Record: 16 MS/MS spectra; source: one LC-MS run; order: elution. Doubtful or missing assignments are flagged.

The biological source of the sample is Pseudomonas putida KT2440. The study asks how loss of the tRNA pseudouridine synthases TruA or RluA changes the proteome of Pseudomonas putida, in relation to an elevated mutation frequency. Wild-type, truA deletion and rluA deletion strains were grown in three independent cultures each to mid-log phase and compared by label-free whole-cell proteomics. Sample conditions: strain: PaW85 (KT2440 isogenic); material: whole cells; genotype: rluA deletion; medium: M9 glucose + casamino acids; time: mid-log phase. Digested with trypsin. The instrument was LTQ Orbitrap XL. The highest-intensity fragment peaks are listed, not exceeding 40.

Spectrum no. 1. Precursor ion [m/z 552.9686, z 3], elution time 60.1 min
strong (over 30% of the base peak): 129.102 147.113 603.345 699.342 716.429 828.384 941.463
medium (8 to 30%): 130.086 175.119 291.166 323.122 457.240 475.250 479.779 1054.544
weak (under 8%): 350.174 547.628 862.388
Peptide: IRGEQDELLKEQAK [0.90]
Mods: none
Organism: Pseudomonas putida
Precursor neutral mass: 1655.884 Da
Marked peaks:
| m/z | ion |
|---|---|
| 129.102 | y1-H2O |
| 130.086 | y1-NH3 |
| 147.113 | y1 |
| 350.174 | b6++ |
| 457.240 | y4-H2O |
| 475.250 | y4 |
| 479.779 | y8++ |
| 603.345 | y5 |
| 699.342 | b6 |
| 716.429 | y6 |
| 828.384 | b7 |
| 941.463 | b8 |
| 1054.544 | b9 |

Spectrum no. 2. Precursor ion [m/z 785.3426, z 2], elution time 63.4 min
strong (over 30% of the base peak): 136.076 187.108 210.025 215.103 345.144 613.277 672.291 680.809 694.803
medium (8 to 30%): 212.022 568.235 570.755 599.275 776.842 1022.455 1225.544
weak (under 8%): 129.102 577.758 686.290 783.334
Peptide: DVTDHSQKENAYY [0.99]
Mods: none
Organism: Pseudomonas putida
Precursor neutral mass: 1568.671 Da
Marked peaks:
| m/z | ion |
|---|---|
| 136.076 | immonium Y |
| 187.108 | a2 |
| 215.103 | b2 |
| 345.144 | y2 |
| 568.235 | b5 |
| 577.758 | b10++ |
| 613.277 | b11++ |
| 686.290 | b12-NH3++ |
| 694.803 | b12++ |
| 776.842 | prec-NH3++ |
| 783.334 | b7 |
| 1022.455 | b9-H2O |
| 1225.544 | b11 |

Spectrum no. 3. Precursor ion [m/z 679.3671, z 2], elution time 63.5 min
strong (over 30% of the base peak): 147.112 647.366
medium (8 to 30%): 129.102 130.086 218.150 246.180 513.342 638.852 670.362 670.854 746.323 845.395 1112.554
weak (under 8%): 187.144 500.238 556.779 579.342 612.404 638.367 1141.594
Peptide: QAAM[Oxidation]RGDVPGLVK [0.90]
Mods: oxidation on M4
Organism: Pseudomonas putida
Precursor neutral mass: 1356.720 Da
Marked peaks:
| m/z | ion |
|---|---|
| 129.102 | y1-H2O |
| 130.086 | y1-NH3 |
| 147.112 | y1 |
| 246.180 | y2 |
| 500.238 | b10++ |
| 513.342 | y5 |
| 556.779 | b11++ |
| 612.404 | y6 |
| 647.366 | prec-CH4SO++ |
| 670.362 | prec-H2O++ |
| 670.854 | prec-NH3++ |
| 746.323 | b7 |
| 845.395 | b8 |
| 1112.554 | b11 |
| 1141.594 | y11-NH3 |

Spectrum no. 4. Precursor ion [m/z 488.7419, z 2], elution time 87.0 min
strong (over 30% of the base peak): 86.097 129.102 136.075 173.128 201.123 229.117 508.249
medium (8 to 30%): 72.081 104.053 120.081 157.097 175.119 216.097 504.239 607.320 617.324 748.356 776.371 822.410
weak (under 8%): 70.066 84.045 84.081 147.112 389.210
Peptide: DLMLDGANK [0.99]
Mods: none
Organism: Pseudomonas putida
Precursor neutral mass: 975.469 Da
Marked peaks:
| m/z | ion |
|---|---|
| 84.081 | immonium K-NH3 |
| 86.097 | immonium L/I |
| 104.053 | immonium M |
| 129.102 | y1-H2O |
| 147.112 | y1 |
| 201.123 | a2 |
| 229.117 | b2 |
| 389.210 | y4 |
| 504.239 | y5 |
| 617.324 | y6 |
| 748.356 | y7 |

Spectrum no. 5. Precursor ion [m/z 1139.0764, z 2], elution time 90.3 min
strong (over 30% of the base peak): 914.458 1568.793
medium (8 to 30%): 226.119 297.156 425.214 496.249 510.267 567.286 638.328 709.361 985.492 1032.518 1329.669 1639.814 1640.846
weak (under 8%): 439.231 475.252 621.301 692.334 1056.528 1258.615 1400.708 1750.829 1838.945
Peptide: AAAPQAQAPAAATTAAPGAVDEAAGK [0.90]
Mods: none
Organism: Pseudomonas putida
Precursor neutral mass: 2276.138 Da
Marked peaks:
| m/z | ion |
|---|---|
| 226.119 | PQ internal |
| 297.156 | APQ internal |
| 425.214 | PQAQ internal |
| 439.231 | b5 |
| 475.252 | y5 |
| 496.249 | PQAQA internal |
| 510.267 | b6 |
| 621.301 | b7-NH3 |
| 638.328 | b7 |
| 692.334 | b8-NH3 |
| 709.361 | b8 |
| 914.458 | y10 |
| 985.492 | y11 |
| 1032.518 | y23++ |
| 1056.528 | y12 |
| 1258.615 | y14 |
| 1329.669 | y15 |
| 1400.708 | y16 |
| 1568.793 | y18 |
| 1639.814 | y19 |
| 1838.945 | y21 |

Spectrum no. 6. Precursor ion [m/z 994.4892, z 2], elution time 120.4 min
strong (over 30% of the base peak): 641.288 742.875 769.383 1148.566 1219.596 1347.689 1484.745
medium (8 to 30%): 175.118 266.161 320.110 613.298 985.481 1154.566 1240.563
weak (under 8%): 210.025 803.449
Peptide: GMMLAHKASEEGIMVVER [0.90]
Mods: none
Precursor neutral mass: 1986.964 Da
Marked peaks:
| m/z | ion |
|---|---|
| 175.118 | y1 |
| 266.161 | HK internal |
| 320.110 | b3 |
| 613.298 | a6 |
| 641.288 | b6 |
| 742.875 | y13++ |
| 769.383 | b7 |
| 803.449 | y7 |
| 985.481 | prec-H2O++ |
| 1148.566 | y10 |
| 1219.596 | y11 |
| 1347.689 | y12 |
| 1484.745 | y13 |

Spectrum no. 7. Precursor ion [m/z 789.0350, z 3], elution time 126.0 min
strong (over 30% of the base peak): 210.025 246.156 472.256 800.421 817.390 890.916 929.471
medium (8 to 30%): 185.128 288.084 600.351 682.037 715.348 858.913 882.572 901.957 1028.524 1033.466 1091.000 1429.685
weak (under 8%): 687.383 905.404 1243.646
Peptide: IADGDLM[Oxidation]GFDASQVEAEKPEAR [0.99]
Mods: oxidation on M7
Organism: Pseudomonas putida
Precursor neutral mass: 2364.083 Da
Marked peaks:
| m/z | ion |
|---|---|
| 185.128 | b2 |
| 246.156 | y2 |
| 288.084 | DGD internal |
| 472.256 | y4 |
| 600.351 | y5 |
| 715.348 | y13++ |
| 800.421 | y7 |
| 817.390 | y15++ |
| 858.913 | y16-CH4SO++ |
| 890.916 | y16++ |
| 929.471 | y8 |
| 1028.524 | y9 |
| 1033.466 | y19++ |
| 1091.000 | y20++ |
| 1243.646 | y11 |
| 1429.685 | y13 |

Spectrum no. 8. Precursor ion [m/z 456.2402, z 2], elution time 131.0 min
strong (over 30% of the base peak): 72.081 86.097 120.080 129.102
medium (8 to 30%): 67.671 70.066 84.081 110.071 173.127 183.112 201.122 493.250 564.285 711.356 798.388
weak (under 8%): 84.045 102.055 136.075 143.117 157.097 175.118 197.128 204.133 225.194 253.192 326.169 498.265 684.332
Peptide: LSFAFNGR [0.99]
Mods: none
Organism: Pseudomonas putida
Precursor neutral mass: 910.466 Da
Marked peaks:
| m/z | ion |
|---|---|
| 86.097 | immonium L/I |
| 120.080 | immonium F |
| 173.127 | a2 |
| 175.118 | y1 |
| 183.112 | b2-H2O |
| 201.122 | b2 |
| 493.250 | y4 |
| 564.285 | y5 |
| 711.356 | y6 |
| 798.388 | y7 |

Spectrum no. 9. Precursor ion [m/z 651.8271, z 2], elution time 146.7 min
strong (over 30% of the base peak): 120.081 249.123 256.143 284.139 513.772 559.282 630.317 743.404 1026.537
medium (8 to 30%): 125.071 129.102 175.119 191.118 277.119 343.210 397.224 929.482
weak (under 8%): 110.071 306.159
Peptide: FEPWLASEPAR [0.99]
Mods: none
Organism: Pseudomonas putida
Precursor neutral mass: 1301.640 Da
Marked peaks:
| m/z | ion |
|---|---|
| 120.081 | immonium F |
| 175.119 | y1 |
| 249.123 | a2 |
| 256.143 | PW-CO internal |
| 277.119 | b2 |
| 284.139 | PW internal |
| 343.210 | y3 |
| 397.224 | PWL internal |
| 513.772 | y9++ |
| 559.282 | y5 |
| 630.317 | y6 |
| 743.404 | y7 |
| 929.482 | y8 |
| 1026.537 | y9 |

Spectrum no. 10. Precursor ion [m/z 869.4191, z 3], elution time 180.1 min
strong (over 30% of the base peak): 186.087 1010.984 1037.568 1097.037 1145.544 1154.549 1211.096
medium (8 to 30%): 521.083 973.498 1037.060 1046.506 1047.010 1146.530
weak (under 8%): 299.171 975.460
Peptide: GQIDTAAC[Carbamidomethyl]FRDLLGDSSEVSLSHK [0.90]
Mods: carbamidomethylation on C8
Organism: Pseudomonas putida
Precursor neutral mass: 2605.235 Da
Marked peaks:
| m/z | ion |
|---|---|
| 186.087 | b2 |
| 299.171 | b3 |
| 973.498 | y9 |
| 975.460 | y17++ |
| 1010.984 | y18++ |
| 1046.506 | y19++ |
| 1047.010 | y19++ M+1 |
| 1097.037 | y20++ |
| 1145.544 | y11 |
| 1154.549 | y21++ |
| 1211.096 | y22++ |

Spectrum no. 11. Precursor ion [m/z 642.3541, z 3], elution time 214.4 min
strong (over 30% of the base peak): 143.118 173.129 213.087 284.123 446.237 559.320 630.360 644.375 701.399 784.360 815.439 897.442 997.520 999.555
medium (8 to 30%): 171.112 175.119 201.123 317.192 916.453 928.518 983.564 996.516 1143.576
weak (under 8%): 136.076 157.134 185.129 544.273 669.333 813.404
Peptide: GIADQTNLLALNAAIEAAR [0.70]; GLADQTNLLALNAAIEAAR [0.30]
The I/L forms fit the peaks equally well.
Precursor neutral mass: 1924.040 Da
Marked peaks for the first candidate:
| m/z | ion |
|---|---|
| 143.118 | a2 |
| 157.134 | IA-CO internal |
| 171.112 | b2 |
| 175.119 | y1 |
| 185.129 | IA internal |
| 317.192 | y3 |
| 446.237 | y4 |
| 559.320 | y5 |
| 630.360 | y6 |
| 701.399 | y7 |
| 813.404 | b8 |
| 815.439 | y8 |
| 928.518 | y9 |
| 997.520 | b10 |
| 999.555 | y10 |

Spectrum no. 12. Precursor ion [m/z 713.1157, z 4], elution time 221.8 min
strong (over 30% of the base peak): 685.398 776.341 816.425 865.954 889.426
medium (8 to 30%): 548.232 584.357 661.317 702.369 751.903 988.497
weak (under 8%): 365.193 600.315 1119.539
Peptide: NIHPSKVVQVGDEVEVMVLDIDEER [0.90]
Mods: none
Organism: Pseudomonas putida
Precursor neutral mass: 2848.434 Da
Marked peaks:
| m/z | ion |
|---|---|
| 365.193 | b3 |
| 548.232 | y4 |
| 661.317 | y5 |
| 702.369 | b13++ |
| 751.903 | b14++ |
| 776.341 | y6 |
| 816.425 | b15++ |
| 865.954 | b16++ |
| 889.426 | y7 |
| 988.497 | y8 |
| 1119.539 | y9 |

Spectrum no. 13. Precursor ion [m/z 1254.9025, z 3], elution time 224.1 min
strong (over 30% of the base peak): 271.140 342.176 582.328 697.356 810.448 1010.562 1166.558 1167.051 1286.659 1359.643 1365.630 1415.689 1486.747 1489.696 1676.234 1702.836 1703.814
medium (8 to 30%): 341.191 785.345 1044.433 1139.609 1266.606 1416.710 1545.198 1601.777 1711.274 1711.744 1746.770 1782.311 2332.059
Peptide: AQAAADEQMQGETVSGAGDEITDAEFESLLDQLHGK selected as M+1 [0.90]
Mods: none
Precursor neutral mass: 3761.686 Da (M+1 peak)
Marked peaks:
| m/z | ion |
|---|---|
| 271.140 | b3 |
| 341.191 | y3 |
| 342.176 | b4 |
| 582.328 | y5 |
| 697.356 | y6 |
| 785.345 | b8 |
| 810.448 | y7 |
| 1010.562 | y9 |
| 1044.433 | b10 |
| 1139.609 | y10 |
| 1166.558 | y22++ |
| 1167.051 | y22++ M+1 |
| 1266.606 | y24++ |
| 1286.659 | y11 |
| 1359.643 | y26++ |
| 1415.689 | y12 |
| 1486.747 | y13 |
| 1601.777 | y14 |
| 1702.836 | y15 |
| 2332.059 | y22 |

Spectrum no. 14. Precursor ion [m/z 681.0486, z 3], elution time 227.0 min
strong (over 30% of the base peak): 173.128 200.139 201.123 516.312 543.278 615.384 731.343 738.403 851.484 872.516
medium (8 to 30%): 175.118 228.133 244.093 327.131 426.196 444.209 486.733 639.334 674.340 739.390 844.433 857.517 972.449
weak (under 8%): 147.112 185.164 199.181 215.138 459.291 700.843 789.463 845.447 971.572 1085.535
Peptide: AGDTVVISGAAGAVGSIVGQIAK [0.90]
Mods: none
Organism: Pseudomonas putida
Precursor neutral mass: 2040.124 Da
Marked peaks:
| m/z | ion |
|---|---|
| 147.112 | y1 |
| 200.139 | y2-H2O |
| 201.123 | y2-NH3 |
| 228.133 | GAV internal |
| 244.093 | b3 |
| 327.131 | b4-H2O |
| 426.196 | b5-H2O |
| 444.209 | b5 |
| 459.291 | y4 |
| 516.312 | y5 |
| 543.278 | b6 |
| 615.384 | y6 |
| 872.516 | y9 |
| 971.572 | y10 |

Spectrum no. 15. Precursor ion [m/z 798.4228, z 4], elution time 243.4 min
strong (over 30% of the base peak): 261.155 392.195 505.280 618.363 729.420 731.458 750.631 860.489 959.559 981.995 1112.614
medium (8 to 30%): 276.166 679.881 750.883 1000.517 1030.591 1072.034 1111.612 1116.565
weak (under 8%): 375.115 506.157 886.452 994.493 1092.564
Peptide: AKAILDGVSKDFIVMSGDDPTAVELILMGGK [0.90]
Mods: none
Organism: Pseudomonas putida
Precursor neutral mass: 3189.662 Da
Marked peaks:
| m/z | ion |
|---|---|
| 261.155 | y3 |
| 375.115 | SGDD internal |
| 392.195 | y4 |
| 505.280 | y5 |
| 618.363 | y6 |
| 679.881 | b13++ |
| 729.420 | b14++ |
| 860.489 | y8 |
| 959.559 | y9 |
| 981.995 | b19++ |
| 1030.591 | y10 |
| 1072.034 | b21-H2O++ |
| 1116.565 | b22++ |

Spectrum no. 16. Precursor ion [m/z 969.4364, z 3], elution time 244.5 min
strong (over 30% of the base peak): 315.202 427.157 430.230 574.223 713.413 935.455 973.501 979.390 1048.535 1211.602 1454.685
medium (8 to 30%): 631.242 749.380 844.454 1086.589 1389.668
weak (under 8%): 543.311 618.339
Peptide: QGSGNFGYNAATGEYGDMIEMGILDPAK [0.90]
Mods: none
Organism: Pseudomonas putida
Precursor neutral mass: 2905.287 Da
Marked peaks:
| m/z | ion |
|---|---|
| 315.202 | y3 |
| 427.157 | b5-NH3 |
| 430.230 | y4 |
| 543.311 | y5 |
| 574.223 | b6-NH3 |
| 631.242 | b7-NH3 |
| 713.413 | y7 |
| 844.454 | y8 |
| 973.501 | y9 |
| 979.390 | b10-NH3 |
| 1086.589 | y10 |
| 1389.668 | y13 |